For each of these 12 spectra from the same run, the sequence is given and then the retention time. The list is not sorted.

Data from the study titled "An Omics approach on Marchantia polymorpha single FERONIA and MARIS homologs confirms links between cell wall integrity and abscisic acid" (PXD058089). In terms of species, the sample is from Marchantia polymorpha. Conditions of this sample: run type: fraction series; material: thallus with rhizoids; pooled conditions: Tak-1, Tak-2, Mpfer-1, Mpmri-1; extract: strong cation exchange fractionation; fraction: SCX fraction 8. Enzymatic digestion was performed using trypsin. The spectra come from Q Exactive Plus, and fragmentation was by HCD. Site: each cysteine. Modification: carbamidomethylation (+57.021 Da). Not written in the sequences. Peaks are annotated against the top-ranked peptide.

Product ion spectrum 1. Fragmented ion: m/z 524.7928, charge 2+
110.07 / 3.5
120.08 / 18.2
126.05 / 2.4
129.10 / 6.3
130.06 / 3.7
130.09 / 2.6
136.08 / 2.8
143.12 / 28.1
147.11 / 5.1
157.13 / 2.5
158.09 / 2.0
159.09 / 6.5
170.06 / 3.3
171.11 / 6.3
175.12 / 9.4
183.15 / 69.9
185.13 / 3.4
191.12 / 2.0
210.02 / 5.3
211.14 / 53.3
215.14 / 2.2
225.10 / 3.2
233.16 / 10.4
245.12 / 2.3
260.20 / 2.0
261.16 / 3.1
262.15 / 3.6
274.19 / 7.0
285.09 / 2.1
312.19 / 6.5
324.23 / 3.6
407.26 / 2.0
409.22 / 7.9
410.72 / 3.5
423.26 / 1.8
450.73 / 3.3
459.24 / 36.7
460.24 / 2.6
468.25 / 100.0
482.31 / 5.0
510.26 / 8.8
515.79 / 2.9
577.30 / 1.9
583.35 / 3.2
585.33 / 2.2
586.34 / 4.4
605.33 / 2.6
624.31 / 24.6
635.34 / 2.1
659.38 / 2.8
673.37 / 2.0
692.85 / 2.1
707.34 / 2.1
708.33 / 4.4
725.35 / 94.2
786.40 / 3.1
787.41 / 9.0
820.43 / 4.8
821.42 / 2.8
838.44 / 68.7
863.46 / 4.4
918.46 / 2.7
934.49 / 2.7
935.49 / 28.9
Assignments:
m/z 120.08: immonium F
m/z 158.09: y(1)-NH3+
m/z 175.12: y(1)+
m/z 183.15: a(2)+
m/z 211.14: b(2)+
m/z 215.14: internal-LT
m/z 245.12: y(2)-NH3+
m/z 262.15: y(2)+
m/z 312.19: internal-PLT
m/z 324.23: b(3)+
m/z 407.26: b(4)-H2O+
m/z 409.22: y(3)+
m/z 410.72: y(7)-H2O++
m/z 459.24: y(8)-H2O++
m/z 468.25: y(8)++
m/z 510.26: y(4)+
m/z 515.79: p-H2O++
m/z 624.31: y(5)+
m/z 707.34: y(6)-H2O+
m/z 708.33: y(6)-NH3+
m/z 725.35: y(6)+
m/z 820.43: y(7)-H2O+
m/z 821.42: y(7)-NH3+
m/z 838.44: y(7)+
m/z 918.46: y(8)-NH3+
m/z 935.49: y(8)+
Match: LPLTNTFSR - very strong, 99%
RT: 61.3 min

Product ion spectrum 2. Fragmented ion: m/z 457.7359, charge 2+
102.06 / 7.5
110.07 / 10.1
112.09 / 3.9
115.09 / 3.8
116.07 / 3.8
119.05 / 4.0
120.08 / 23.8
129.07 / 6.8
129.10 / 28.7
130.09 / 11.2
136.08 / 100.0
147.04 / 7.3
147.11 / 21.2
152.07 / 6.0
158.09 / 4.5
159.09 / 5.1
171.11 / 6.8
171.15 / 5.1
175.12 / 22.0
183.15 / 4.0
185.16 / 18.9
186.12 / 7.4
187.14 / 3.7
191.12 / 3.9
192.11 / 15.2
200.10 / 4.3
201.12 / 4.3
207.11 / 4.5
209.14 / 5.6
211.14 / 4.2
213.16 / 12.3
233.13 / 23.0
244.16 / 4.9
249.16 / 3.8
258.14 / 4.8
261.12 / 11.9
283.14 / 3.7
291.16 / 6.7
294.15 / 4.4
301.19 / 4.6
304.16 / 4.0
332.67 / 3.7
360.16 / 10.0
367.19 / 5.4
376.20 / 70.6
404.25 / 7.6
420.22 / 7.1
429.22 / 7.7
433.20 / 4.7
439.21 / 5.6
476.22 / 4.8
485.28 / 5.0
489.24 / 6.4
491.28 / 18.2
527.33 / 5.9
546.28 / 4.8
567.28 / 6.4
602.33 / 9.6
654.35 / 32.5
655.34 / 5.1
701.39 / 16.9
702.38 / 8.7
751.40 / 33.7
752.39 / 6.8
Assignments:
m/z 129.10: y(1)-H2O+
m/z 130.09: y(1)-NH3+
m/z 136.08: immonium Y
m/z 147.11: y(1)+
m/z 171.11: internal-LG
m/z 201.12: internal-SL
m/z 233.13: a(2)+
m/z 258.14: internal-SLG
m/z 261.12: b(2)+
m/z 291.16: y(3)+
m/z 367.19: y(7)-H2O++
m/z 376.20: y(7)++
m/z 404.25: y(4)+
m/z 491.28: y(5)+
m/z 654.35: y(6)+
m/z 751.40: y(7)+
Match: YPYSLGSK - very strong, 99%
RT: 43.1 min

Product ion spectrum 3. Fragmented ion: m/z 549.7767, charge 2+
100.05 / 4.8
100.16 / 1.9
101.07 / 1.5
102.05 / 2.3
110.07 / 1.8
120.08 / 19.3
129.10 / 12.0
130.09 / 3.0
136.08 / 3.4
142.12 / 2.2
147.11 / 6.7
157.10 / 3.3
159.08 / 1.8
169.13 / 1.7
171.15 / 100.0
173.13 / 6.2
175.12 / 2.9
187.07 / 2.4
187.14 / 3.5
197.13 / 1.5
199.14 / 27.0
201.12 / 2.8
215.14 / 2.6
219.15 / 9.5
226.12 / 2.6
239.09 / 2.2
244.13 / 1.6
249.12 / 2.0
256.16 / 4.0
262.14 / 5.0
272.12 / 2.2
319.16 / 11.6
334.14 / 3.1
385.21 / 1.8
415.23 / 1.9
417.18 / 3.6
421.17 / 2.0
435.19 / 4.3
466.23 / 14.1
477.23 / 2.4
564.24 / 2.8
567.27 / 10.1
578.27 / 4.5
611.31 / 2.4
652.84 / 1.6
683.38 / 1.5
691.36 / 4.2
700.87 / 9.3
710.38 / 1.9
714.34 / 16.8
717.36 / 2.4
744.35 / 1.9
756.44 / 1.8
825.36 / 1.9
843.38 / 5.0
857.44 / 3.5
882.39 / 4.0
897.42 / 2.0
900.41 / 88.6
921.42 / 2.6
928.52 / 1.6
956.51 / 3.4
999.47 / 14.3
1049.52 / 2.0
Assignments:
m/z 102.05: immonium E
m/z 120.08: immonium F
m/z 129.10: y(1)-H2O+
m/z 130.09: y(1)-NH3+
m/z 147.11: y(1)+
m/z 157.10: internal-VG
m/z 159.08: internal-GE-CO
m/z 171.15: a(2)+
m/z 187.07: internal-GE
m/z 199.14: b(2)+
m/z 244.13: y(2)-H2O+
m/z 249.12: internal-FT
m/z 256.16: b(3)+
m/z 262.14: y(2)+
m/z 319.16: y(3)+
m/z 334.14: internal-GEF
m/z 385.21: b(4)+
m/z 421.17: internal-TFGD
m/z 435.19: internal-GEFT
m/z 466.23: y(4)+
m/z 567.27: y(5)+
m/z 714.34: y(6)+
m/z 843.38: y(7)+
m/z 882.39: y(8)-H2O+
m/z 900.41: y(8)+
m/z 999.47: y(9)+
Match: VVGEFTFGDK - very strong, 99%
RT: 64.9 min

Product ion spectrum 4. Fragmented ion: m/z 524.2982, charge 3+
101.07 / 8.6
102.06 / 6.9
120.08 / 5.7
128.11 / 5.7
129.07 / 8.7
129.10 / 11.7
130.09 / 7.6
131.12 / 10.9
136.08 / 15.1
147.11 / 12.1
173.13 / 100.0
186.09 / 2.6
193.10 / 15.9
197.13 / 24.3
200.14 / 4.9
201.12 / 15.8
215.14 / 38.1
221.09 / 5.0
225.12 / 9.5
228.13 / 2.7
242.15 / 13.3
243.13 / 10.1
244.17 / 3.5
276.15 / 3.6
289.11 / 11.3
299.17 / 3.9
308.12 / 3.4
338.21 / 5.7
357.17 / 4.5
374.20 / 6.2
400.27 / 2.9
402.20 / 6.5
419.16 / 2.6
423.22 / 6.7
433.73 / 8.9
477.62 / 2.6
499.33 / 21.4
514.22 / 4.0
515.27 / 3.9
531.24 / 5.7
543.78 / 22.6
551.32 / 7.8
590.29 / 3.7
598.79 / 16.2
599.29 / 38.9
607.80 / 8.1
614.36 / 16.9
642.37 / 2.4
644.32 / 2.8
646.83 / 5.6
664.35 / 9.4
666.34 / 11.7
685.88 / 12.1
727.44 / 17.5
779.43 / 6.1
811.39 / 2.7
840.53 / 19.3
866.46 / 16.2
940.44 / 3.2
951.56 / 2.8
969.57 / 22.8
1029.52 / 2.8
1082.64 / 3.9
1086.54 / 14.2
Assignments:
m/z 102.06: immonium E
m/z 129.10: y(1)-H2O+
m/z 130.09: y(1)-NH3+
m/z 147.11: y(1)+
m/z 173.13: a(2)+
m/z 201.12: b(2)+
m/z 244.17: y(2)+
m/z 289.11: internal-SSN
m/z 299.17: y(5)-NH3++
m/z 357.17: b(4)-H2O+
m/z 400.27: y(3)+
m/z 402.20: internal-ISSN
m/z 499.33: y(4)+
m/z 614.36: y(5)+
m/z 642.37: y(11)++
m/z 685.88: y(12)++
m/z 727.44: y(6)+
m/z 840.53: y(7)+
m/z 951.56: y(8)-H2O+
m/z 969.57: y(8)+
Match: SISSNIEIIDVRPK - very strong, 99%
Likely interfering peptide: EILQGYSIDKFEK, charge 3, m/z 523.94; its peaks: b(2)+ 243.13, y(2)+ 276.15, y(3)+ 423.22, y(4)+ 551.32, y(5)+ 666.34, y(6)+ 779.43, y(7)+ 866.46, y(8)+ 1029.52, y(9)+ 1086.54
RT: 73.5 min

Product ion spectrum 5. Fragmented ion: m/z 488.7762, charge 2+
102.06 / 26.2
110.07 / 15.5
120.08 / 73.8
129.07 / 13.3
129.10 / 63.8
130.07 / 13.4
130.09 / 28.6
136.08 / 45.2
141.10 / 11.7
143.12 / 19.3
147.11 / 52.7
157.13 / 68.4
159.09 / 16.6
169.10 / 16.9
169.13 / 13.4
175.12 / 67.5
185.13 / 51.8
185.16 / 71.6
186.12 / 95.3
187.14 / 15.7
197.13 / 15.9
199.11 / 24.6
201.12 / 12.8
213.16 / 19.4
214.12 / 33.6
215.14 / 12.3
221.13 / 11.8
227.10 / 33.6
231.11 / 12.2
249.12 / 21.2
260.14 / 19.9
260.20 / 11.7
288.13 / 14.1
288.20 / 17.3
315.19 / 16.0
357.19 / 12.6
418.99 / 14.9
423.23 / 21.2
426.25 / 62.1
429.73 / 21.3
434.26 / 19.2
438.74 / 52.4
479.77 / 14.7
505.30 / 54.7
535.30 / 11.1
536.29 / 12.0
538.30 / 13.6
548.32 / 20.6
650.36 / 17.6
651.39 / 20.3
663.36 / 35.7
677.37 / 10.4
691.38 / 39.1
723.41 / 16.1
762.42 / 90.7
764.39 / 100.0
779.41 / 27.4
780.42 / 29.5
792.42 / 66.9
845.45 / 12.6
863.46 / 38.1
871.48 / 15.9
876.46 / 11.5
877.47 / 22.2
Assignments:
m/z 129.10: y(1)-H2O+
m/z 130.09: y(1)-NH3+
m/z 147.11: y(1)+
m/z 157.13: a(2)+
m/z 159.09: immonium W
m/z 185.13: b(2)+
m/z 260.20: y(2)+
m/z 423.23: y(8)-H2O++
m/z 434.26: y(4)+
m/z 505.30: y(5)+
m/z 691.38: y(6)+
m/z 792.42: y(7)+
m/z 845.45: y(8)-H2O+
m/z 863.46: y(8)+
Match: LATWASSIK - very strong, 99%
RT: 56.5 min

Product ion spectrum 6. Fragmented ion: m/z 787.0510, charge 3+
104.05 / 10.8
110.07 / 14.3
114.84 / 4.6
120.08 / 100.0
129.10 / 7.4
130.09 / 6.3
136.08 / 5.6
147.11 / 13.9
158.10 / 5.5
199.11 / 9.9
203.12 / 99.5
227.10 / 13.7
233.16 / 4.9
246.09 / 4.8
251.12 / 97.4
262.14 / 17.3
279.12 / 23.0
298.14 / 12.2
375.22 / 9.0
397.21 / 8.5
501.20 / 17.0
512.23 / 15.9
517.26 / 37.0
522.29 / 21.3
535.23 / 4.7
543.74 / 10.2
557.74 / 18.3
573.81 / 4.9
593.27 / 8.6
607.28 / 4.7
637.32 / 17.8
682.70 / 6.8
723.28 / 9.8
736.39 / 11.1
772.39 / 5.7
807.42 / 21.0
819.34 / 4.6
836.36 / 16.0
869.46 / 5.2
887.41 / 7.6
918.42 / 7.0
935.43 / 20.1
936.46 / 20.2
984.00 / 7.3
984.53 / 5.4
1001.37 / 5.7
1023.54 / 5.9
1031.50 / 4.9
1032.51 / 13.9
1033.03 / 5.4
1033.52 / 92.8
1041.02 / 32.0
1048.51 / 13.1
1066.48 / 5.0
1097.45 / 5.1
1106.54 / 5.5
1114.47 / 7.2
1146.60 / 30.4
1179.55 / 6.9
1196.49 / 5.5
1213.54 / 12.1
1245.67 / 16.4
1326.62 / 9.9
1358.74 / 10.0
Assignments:
m/z 104.05: immonium M
m/z 110.07: immonium H
m/z 120.08: immonium F
m/z 129.10: y(1)-H2O+
m/z 130.09: y(1)-NH3+
m/z 147.11: y(1)+
m/z 199.11: internal-PE-CO
m/z 227.10: internal-PE
m/z 246.09: internal-MN
m/z 251.12: a(2)+
m/z 262.14: y(2)+
m/z 279.12: b(2)+
m/z 298.14: internal-PEA
m/z 375.22: y(3)+
m/z 397.21: internal-PEAV
m/z 501.20: b(8)++
m/z 512.23: internal-PEAVD
m/z 517.26: y(9)++
m/z 522.29: y(4)+
m/z 557.74: b(9)++
m/z 573.81: y(10)++
m/z 607.28: b(10)++
m/z 637.32: y(5)+
m/z 736.39: y(6)+
m/z 807.42: y(7)+
m/z 869.46: y(15)++
m/z 936.46: y(8)+
m/z 984.00: y(17)++
m/z 1032.51: y(18)-NH3++
m/z 1033.52: y(9)+
m/z 1041.02: y(18)++
m/z 1097.45: b(9)-NH3+
m/z 1106.54: y(19)++
m/z 1114.47: b(9)+
m/z 1146.60: y(10)+
m/z 1213.54: b(10)+
m/z 1245.67: y(11)+
m/z 1326.62: b(11)+
m/z 1358.74: y(12)+
Match: FMNNDNQHLVLPEAVDFLDK - very strong, 99%
RT: 88.9 min

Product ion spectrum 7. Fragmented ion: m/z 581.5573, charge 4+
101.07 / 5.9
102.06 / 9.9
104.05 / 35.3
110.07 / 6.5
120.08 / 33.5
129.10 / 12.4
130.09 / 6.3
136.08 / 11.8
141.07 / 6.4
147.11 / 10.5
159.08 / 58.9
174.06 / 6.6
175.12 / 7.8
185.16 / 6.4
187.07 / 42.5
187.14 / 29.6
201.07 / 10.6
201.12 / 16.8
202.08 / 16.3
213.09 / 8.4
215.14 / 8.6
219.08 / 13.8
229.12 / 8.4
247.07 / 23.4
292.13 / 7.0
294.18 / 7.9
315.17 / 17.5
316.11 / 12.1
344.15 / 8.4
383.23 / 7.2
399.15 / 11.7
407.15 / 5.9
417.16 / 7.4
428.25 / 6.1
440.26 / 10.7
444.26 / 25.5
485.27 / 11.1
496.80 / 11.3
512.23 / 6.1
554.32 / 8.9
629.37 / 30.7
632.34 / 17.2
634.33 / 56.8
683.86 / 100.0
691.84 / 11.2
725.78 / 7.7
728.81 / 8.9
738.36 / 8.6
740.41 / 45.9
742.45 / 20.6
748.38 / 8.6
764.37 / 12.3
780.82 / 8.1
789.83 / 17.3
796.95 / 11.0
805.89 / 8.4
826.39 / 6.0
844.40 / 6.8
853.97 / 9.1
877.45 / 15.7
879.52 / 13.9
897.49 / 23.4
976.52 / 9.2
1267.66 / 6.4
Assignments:
m/z 102.06: immonium E
m/z 110.07: immonium H
m/z 159.08: a(2)+
m/z 175.12: y(1)+
m/z 187.07: b(2)+
m/z 187.14: internal-TI-CO
m/z 201.12: internal-IS
m/z 202.08: internal-SN
m/z 215.14: internal-TI
m/z 229.12: internal-DL
m/z 315.17: internal-ISN
m/z 316.11: b(3)+
m/z 399.15: b(4)-H2O+
m/z 417.16: b(4)+
m/z 428.25: internal-ISNL
m/z 440.26: y(8)++
m/z 444.26: y(4)+
m/z 496.80: y(9)++
m/z 512.23: b(5)-H2O+
m/z 554.32: y(10)++
m/z 629.37: y(6)+
m/z 634.33: y(11)++
m/z 683.86: y(12)++
m/z 740.41: y(13)++
m/z 742.45: y(7)+
m/z 796.95: y(14)++
m/z 826.39: b(8)-H2O+
m/z 844.40: b(8)+
m/z 853.97: y(15)++
m/z 879.52: y(8)+
m/z 897.49: y(16)++
m/z 1267.66: y(11)+
Match: DAETISNLIVCDLHLGKPTAR - very strong, 99%
RT: 88.7 min

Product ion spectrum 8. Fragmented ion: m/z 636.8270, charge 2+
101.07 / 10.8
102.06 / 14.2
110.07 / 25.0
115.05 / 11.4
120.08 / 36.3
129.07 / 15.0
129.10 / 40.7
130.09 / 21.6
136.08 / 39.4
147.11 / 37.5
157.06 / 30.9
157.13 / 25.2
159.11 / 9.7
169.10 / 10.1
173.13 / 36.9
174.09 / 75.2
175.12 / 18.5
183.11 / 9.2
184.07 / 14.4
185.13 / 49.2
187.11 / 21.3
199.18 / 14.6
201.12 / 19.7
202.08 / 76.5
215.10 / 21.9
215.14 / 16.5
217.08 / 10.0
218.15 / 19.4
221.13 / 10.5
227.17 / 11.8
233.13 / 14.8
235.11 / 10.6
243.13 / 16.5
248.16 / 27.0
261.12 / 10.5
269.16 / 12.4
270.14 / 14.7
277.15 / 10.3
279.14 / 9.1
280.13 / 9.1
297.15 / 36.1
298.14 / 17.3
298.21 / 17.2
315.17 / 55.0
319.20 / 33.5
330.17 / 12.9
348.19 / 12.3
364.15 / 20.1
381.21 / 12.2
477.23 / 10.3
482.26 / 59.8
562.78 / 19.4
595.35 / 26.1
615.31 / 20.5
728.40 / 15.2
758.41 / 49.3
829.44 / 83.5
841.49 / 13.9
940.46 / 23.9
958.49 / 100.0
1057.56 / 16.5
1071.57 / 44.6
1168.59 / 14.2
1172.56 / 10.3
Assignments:
m/z 102.06: immonium E
m/z 129.10: y(1)-H2O+
m/z 130.09: y(1)-NH3+
m/z 136.08: immonium Y
m/z 147.11: y(1)+
m/z 173.13: internal-SL-CO
m/z 174.09: a(2)+
m/z 183.11: internal-SL-H2O
m/z 184.07: b(2)-H2O+
m/z 201.12: internal-SL
m/z 202.08: b(2)+
m/z 215.14: internal-LE-CO
m/z 235.11: internal-AY
m/z 243.13: internal-LE
m/z 248.16: y(2)+
m/z 277.15: internal-YI
m/z 297.15: b(3)-H2O+
m/z 298.14: b(3)-NH3+
m/z 315.17: b(3)+
m/z 319.20: y(3)+
m/z 330.17: internal-SLE
m/z 348.19: internal-AYI
m/z 364.15: internal-EAY
m/z 477.23: internal-LEAY
m/z 482.26: y(4)+
m/z 595.35: y(5)+
m/z 758.41: y(6)+
m/z 829.44: y(7)+
m/z 958.49: y(8)+
m/z 1071.57: y(9)+
Match: NSLEAYIYATK - very strong, 99%
RT: 74.0 min

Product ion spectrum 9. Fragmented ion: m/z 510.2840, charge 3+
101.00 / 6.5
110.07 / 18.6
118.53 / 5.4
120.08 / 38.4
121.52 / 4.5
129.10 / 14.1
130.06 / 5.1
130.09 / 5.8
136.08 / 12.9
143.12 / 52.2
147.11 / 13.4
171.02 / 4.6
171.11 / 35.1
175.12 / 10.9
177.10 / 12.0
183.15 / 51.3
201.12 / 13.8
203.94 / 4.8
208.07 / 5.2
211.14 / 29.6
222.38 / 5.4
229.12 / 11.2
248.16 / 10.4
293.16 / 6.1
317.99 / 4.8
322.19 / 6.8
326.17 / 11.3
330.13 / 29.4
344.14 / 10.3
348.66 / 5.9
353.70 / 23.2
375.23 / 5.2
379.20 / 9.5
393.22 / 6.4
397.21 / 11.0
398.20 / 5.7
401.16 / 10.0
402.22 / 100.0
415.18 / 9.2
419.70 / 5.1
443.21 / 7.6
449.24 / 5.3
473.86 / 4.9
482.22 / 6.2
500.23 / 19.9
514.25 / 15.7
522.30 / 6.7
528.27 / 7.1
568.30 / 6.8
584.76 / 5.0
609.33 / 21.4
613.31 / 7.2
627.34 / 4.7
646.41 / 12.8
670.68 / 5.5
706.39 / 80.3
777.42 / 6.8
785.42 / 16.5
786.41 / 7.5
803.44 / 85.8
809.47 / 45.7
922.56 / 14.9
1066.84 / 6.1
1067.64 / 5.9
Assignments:
m/z 120.08: immonium F
m/z 143.12: a(2)+
m/z 171.11: b(2)+
m/z 175.12: y(1)+
m/z 183.15: internal-LP-CO
m/z 201.12: internal-LS
m/z 211.14: internal-LP
m/z 229.12: internal-DI
m/z 330.13: internal-VDD
m/z 344.14: internal-DDI
m/z 353.70: y(6)++
m/z 375.23: y(3)+
m/z 393.22: y(7)-H2O++
m/z 402.22: y(7)++
m/z 443.21: internal-VDDI
m/z 482.22: b(5)-H2O+
m/z 500.23: b(5)+
m/z 522.30: y(4)+
m/z 609.33: y(5)+
m/z 706.39: y(6)+
m/z 785.42: y(7)-H2O+
m/z 786.41: y(7)-NH3+
m/z 803.44: y(7)+
Match: AVVDDILPPSFLSR - very strong, 99%
RT: 89.6 min

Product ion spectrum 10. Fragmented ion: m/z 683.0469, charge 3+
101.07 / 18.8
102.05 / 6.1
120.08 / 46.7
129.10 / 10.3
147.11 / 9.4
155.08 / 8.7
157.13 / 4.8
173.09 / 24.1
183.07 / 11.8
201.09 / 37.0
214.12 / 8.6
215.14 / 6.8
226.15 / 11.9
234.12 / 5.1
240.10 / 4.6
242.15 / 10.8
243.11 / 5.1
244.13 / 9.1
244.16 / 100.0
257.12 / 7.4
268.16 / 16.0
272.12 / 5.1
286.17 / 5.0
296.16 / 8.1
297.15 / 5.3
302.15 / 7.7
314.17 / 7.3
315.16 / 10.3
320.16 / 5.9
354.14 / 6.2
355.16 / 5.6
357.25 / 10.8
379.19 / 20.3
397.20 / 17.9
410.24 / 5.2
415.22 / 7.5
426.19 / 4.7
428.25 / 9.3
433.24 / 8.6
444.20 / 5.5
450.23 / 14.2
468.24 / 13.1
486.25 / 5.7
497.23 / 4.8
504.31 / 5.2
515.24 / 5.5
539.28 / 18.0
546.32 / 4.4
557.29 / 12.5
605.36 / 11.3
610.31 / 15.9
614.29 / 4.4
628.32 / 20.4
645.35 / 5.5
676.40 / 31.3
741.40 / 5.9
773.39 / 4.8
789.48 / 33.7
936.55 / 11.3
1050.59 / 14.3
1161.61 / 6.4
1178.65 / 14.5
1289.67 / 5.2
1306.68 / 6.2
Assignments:
m/z 101.07: immonium Q
m/z 102.05: a(1)+
m/z 120.08: immonium F
m/z 129.10: y(1)-H2O+
m/z 147.11: y(1)+
m/z 173.09: a(2)+
m/z 183.07: b(2)-H2O+
m/z 201.09: b(2)+
m/z 214.12: internal-AAA
m/z 215.14: internal-IT
m/z 226.15: y(2)-H2O+
m/z 242.15: internal-LQ
m/z 243.11: internal-QN
m/z 244.13: internal-TAA
m/z 244.16: y(2)+
m/z 257.12: internal-QQ
m/z 286.17: a(3)+
m/z 296.16: b(3)-H2O+
m/z 302.15: internal-ATF-H2O
m/z 314.17: b(3)+
m/z 315.16: internal-TAAA
m/z 320.16: internal-ATF
m/z 357.25: y(3)+
m/z 397.20: b(4)-H2O+
m/z 433.24: internal-FLAT
m/z 468.24: b(5)-H2O+
m/z 486.25: b(5)+
m/z 504.31: y(4)+
m/z 539.28: b(6)-H2O+
m/z 557.29: b(6)+
m/z 605.36: y(5)+
m/z 610.31: b(7)-H2O+
m/z 628.32: b(7)+
m/z 676.40: y(6)+
m/z 741.40: b(8)+
m/z 789.48: y(7)+
m/z 936.55: y(8)+
m/z 1050.59: y(9)+
m/z 1178.65: y(10)+
m/z 1289.67: y(11)-NH3+
Match: EAITAAALQQNFLATFIPK - very strong, 99%
RT: 97.9 min

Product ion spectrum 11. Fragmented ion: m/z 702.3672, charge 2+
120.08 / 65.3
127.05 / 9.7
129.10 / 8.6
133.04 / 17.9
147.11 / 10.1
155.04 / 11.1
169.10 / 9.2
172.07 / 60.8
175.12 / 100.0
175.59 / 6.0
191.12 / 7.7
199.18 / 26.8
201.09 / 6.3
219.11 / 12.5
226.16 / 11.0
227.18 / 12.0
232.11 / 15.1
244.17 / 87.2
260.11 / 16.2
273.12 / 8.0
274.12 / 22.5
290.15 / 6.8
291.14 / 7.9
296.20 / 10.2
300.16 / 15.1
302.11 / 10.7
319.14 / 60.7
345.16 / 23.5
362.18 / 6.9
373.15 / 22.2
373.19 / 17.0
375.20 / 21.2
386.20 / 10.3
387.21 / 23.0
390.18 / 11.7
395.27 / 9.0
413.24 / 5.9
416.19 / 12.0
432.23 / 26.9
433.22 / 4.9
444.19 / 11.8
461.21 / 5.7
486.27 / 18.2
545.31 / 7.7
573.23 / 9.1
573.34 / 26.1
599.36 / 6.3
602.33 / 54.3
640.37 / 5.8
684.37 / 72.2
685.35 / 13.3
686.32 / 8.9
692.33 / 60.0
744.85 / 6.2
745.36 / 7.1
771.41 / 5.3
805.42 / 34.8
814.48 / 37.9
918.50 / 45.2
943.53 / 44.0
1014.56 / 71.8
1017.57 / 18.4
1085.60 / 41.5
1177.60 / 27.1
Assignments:
m/z 120.08: immonium F
m/z 129.10: y(1)-H2O+
m/z 147.11: y(1)+
m/z 155.04: b(2)-NH3+
m/z 172.07: b(2)+
m/z 191.12: internal-FA-CO
m/z 201.09: internal-AE
m/z 219.11: internal-FA
m/z 226.16: y(2)-H2O+
m/z 244.17: y(2)+
m/z 290.15: internal-FAA
m/z 291.14: a(3)+
m/z 302.11: b(3)-NH3+
m/z 319.14: b(3)+
m/z 362.18: a(4)+
m/z 373.15: b(4)-NH3+
m/z 375.20: y(3)+
m/z 390.18: b(4)+
m/z 413.24: internal-AELV
m/z 432.23: y(4)+
m/z 444.19: b(5)-NH3+
m/z 461.21: b(5)+
m/z 545.31: y(5)+
m/z 573.23: b(6)-NH3+
m/z 602.33: y(6)+
m/z 684.37: y(7)-NH3+
m/z 686.32: b(7)-NH3+
m/z 814.48: y(8)+
m/z 943.53: y(9)+
m/z 1014.56: y(10)+
m/z 1085.60: y(11)+
Match: GNFAAELVGLGMPK - strong, 90%
RT: 88.3 min

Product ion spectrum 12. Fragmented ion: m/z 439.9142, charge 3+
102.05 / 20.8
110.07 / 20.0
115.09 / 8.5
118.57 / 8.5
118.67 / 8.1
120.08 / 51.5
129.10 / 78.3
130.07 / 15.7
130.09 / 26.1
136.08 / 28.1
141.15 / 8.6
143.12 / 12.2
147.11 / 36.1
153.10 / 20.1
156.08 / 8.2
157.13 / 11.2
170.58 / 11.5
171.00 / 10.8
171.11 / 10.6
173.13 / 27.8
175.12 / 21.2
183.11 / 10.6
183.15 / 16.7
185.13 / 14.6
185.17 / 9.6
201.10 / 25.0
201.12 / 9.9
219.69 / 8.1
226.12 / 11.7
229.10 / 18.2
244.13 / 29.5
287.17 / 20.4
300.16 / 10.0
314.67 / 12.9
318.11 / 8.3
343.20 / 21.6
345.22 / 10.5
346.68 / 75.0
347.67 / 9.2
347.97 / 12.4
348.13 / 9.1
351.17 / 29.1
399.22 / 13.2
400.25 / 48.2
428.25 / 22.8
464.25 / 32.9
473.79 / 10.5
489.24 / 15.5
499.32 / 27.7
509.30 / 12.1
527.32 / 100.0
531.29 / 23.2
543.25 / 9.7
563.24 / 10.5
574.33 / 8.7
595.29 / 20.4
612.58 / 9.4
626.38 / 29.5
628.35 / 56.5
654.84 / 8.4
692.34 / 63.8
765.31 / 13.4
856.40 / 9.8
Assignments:
m/z 129.10: y(1)-H2O+
m/z 130.09: y(1)-NH3+
m/z 147.11: y(1)+
m/z 226.12: b(2)-H2O+
m/z 244.13: b(2)+
m/z 287.17: a(3)+
m/z 300.16: internal-DAL
m/z 314.67: y(6)-CH4SO++
m/z 346.68: y(6)++
m/z 351.17: y(3)+
m/z 399.22: internal-DALV
m/z 400.25: a(4)+
m/z 428.25: b(4)+
m/z 464.25: y(4)+
m/z 499.32: a(5)+
m/z 509.30: b(5)-H2O+
m/z 527.32: b(5)+
m/z 531.29: y(5)-CH4SO+
m/z 595.29: y(5)+
m/z 626.38: b(6)+
m/z 628.35: y(6)-CH4SO+
m/z 692.34: y(6)+
Match: KDALVVPMIGM[+15.9949]K - very strong, 99%
RT: 68.4 min